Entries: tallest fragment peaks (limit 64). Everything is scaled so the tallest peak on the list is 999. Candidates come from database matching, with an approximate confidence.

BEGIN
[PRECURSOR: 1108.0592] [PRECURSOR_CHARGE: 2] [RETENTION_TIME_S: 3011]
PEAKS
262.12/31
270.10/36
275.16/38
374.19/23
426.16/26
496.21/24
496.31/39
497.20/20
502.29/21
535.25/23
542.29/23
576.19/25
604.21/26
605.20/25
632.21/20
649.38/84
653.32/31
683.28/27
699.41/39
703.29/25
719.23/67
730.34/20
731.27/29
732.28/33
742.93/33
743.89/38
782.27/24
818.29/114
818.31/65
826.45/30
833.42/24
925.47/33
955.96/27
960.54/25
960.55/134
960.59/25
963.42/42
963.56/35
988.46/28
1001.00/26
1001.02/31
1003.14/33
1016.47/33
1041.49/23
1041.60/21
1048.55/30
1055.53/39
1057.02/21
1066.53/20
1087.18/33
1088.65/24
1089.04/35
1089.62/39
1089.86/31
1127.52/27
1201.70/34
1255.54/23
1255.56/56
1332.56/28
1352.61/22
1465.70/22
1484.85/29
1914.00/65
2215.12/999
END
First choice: VDSPDGC(cam)SPVIQPLTFNIGAK
Confidence: 99%
Formula: C97H155N25O32S; Calculated monoisotopic mass: 2214.0991 Da; Error: +2.2 ppm; Explained intensity: 55%; From protein: Gliding motility protein (D1632_17910, A0A3M7L619); Protein positions: 794-814; Measured neutral mass: 2214.104 Da; Order taken from the database: V1-D2, P4-C7, P9-V10, N17-K21
Fragment assignments: 496.21 -> b(5)-H2O, 502.29 -> y(5), 649.38 -> y(6), 699.41 -> y(13)^2+, 731.27 -> b(7), 742.93 -> y(14)^2+, 818.29 -> b(8), 960.55 -> y(9), 1001.00 -> y(19)^2+, 1127.52 -> b(11), 1201.70 -> y(11), 1255.56 -> b(12), 1352.61 -> b(13), 1465.70 -> b(14), 1484.85 -> y(14), 1914.00 -> y(18), 2215.12 -> precursor

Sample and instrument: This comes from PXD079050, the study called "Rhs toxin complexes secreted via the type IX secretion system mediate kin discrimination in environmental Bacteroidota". In terms of species, the sample is from Chryseobacterium nematophagum. Sample details: material: culture supernatant (secreted proteins); genotype: wild type; time: overnight culture; extract: TCA precipitation. Digested with trypsin. Spectra from timsTOF HT.